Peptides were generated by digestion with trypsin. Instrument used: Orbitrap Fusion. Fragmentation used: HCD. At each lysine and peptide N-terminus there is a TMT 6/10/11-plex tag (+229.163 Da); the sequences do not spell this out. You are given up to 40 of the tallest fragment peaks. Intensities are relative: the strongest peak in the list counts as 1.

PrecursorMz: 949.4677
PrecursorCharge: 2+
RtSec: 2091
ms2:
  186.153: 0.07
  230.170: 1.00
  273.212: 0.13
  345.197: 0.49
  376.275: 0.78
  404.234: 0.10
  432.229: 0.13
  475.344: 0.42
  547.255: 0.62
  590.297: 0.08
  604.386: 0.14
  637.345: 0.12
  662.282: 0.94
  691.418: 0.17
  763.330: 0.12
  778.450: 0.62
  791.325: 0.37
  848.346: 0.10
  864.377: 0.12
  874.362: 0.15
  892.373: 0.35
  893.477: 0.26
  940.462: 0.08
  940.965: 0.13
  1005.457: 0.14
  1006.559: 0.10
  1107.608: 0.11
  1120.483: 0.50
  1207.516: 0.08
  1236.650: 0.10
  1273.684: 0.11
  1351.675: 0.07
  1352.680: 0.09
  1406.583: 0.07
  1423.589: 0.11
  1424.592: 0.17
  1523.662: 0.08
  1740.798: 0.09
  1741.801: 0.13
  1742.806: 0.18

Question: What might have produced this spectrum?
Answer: DSDDETIDSSEVK (confident)

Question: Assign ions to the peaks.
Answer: 376.28: y1 | 475.34: y2 | 604.39: y3 | 691.42: y4 | 778.45: y5 | 893.48: y6 | 1006.56: y7 | 1107.61: y8 | 1236.65: y9 | 1351.68: y10 | 345.20: b1 | 432.23: b2 | 547.26: b3 | 662.28: b4 | 791.33: b5 | 892.37: b6 | 1005.46: b7 | 1120.48: b8 | 1207.52: b9 | 1423.59: b11 | 874.36: b6-H2O | 404.23: a2 | 763.33: a5 | 864.38: a6 | 940.46: parent-H2O(2+) | 230.17: whole tag | 940.97: parent-H2O(2+) iso1 | 1352.68: y10 iso1 | 1424.59: b11 iso1

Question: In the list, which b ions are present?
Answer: b1, b2, b3, b4, b5, b6, b7, b8, b9 and b11.